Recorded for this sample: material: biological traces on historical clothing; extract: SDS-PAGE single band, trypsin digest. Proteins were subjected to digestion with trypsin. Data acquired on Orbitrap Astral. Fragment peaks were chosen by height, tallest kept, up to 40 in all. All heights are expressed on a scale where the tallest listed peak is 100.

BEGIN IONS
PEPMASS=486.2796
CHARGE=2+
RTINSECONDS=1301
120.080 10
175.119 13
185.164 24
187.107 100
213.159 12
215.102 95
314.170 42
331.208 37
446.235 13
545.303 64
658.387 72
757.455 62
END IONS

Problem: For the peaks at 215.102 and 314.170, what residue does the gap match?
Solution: The gap is 99.068, which matches valine (V), residue mass 99.068.

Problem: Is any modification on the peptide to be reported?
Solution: The answer is no.

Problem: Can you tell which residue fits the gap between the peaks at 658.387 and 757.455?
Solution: The spacing comes out at 99.068. That corresponds to valine (V), residue mass 99.068.

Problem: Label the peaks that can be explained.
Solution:
ion	m/z
y1	175.119
y3	331.208
y4	446.235
y5	545.303
y6	658.387
y7	757.455
b2	215.102
b3	314.170
a2	187.107
internal VI-CO	185.164
internal VI	213.159

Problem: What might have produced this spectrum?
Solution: DVVIVDGVR
Probability correct: 0.99
Not ruled out: nothing close

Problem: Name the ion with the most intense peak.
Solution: You are looking at a2 at m/z 187.107, which corresponds to the first 2 residues (DV), charge 1+, minus CO.

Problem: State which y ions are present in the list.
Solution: y1, y3, y4, y5, y6 and y7.

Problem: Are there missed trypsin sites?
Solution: None.

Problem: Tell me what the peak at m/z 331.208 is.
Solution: Ion y3 is the peak at m/z 331.208: the last 3 residues (GVR), charge 1+.